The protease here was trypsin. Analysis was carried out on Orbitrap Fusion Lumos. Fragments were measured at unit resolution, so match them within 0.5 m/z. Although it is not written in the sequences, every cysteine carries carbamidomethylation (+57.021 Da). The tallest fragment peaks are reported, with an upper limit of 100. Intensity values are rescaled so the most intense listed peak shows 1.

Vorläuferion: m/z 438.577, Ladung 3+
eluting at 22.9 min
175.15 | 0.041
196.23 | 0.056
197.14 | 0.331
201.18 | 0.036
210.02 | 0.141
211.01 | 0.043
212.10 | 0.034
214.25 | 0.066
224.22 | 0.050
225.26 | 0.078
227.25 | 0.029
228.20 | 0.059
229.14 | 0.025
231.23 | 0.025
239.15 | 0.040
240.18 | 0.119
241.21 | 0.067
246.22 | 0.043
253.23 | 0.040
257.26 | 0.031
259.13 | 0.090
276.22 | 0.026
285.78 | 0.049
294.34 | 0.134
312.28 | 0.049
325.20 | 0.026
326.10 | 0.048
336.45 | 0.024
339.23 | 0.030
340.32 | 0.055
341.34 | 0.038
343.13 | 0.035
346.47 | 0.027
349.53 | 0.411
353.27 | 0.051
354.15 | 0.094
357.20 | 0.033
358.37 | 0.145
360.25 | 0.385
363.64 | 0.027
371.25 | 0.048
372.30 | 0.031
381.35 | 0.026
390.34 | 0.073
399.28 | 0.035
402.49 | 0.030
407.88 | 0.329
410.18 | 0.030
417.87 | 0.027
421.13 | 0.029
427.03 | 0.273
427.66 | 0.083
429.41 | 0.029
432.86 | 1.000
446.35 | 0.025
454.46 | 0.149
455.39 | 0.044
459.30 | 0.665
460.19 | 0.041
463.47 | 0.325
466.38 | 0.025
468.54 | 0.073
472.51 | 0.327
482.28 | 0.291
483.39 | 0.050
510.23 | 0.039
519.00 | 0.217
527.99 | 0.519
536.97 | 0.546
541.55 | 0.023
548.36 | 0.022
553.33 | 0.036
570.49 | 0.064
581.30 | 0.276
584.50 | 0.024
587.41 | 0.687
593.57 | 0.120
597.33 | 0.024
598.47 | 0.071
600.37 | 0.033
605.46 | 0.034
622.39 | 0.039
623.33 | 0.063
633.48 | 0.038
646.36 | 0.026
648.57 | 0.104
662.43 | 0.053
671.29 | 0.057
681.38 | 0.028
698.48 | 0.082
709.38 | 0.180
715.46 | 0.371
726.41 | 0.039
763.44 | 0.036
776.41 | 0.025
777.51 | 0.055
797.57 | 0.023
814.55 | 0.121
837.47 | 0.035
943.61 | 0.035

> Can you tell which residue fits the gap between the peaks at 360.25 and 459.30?
That is a gap of 99.05, so it matches valine (V) (residue mass 99.07).

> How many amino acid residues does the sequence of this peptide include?
It has 11 residues.

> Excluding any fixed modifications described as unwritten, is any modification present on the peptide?
No, none.

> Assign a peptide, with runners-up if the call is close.
QLEEVQKVNAR 99%

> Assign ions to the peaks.
- 175.15: y1
- 246.22: y2
- 360.25: y3
- 459.30: y4
- 587.41: y5
- 294.34: y5++
- 715.46: y6
- 358.37: y6++
- 814.55: y7
- 407.88: y7++
- 943.61: y8
- 472.51: y8++
- 536.97: y9++
- 593.57: y10++
- 371.25: b3
- 698.48: y6-NH3
- 463.47: y8-H2O++
- 527.99: y9-H2O++
- 224.22: b2-H2O
- 353.27: b3-H2O
- 354.15: b3-NH3
- 482.28: b4-H2O
- 581.30: b5-H2O
- 709.38: b6-H2O
- 432.86: p-H2O+++
- 460.19: y4 isotope
- 483.39: b4-H2O isotope

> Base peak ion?
The annotation at m/z 432.86 is p-H2O+++, which stands for the whole peptide after loss of water.

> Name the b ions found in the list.
b3.

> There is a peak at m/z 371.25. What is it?
That peak, m/z 371.25, is b3: the first 3 residues (QLE), charge 1+.

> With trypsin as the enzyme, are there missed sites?
1 altogether: after K7.